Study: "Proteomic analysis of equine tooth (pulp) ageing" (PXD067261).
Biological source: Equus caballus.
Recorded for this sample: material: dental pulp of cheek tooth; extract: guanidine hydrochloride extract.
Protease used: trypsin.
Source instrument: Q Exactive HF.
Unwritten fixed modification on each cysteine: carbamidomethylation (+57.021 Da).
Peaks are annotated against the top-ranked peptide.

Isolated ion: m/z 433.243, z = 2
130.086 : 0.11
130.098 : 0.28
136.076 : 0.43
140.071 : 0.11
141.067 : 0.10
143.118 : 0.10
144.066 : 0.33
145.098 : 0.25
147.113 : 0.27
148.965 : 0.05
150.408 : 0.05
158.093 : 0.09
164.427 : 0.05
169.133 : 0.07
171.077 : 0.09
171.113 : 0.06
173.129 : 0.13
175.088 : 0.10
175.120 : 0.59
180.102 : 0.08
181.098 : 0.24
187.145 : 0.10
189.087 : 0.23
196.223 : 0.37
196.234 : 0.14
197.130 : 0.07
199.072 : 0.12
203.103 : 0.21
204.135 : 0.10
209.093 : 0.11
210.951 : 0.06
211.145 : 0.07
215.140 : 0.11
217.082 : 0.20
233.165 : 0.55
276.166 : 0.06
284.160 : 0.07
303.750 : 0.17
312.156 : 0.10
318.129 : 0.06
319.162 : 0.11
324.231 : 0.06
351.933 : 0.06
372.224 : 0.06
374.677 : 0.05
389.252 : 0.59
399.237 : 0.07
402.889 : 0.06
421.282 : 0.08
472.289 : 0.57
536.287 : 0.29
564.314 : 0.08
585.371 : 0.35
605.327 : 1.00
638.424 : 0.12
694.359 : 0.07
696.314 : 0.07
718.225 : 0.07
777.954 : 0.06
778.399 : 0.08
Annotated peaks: y1 = 147.113; y2 = 204.135; b2 = 276.166; b3 = 389.252; b5 = 605.327; y1-NH3 = 130.086; b3-NH3 = 372.224
Suggested sequence: KFLESGGK
Match probability: 90%
Modifications: none; Theoretical neutral mass: 864.4705 Da; Share of listed intensity explained: 21%; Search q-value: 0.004; Protein: PTB domain-containing engulfment adapter protein 1 (GULP1, A0A3Q2I0R0); Position in protein: 150-157; Observed mass: 864.471 Da; Residues whose order the peaks leave open: K1-F2, E4-S5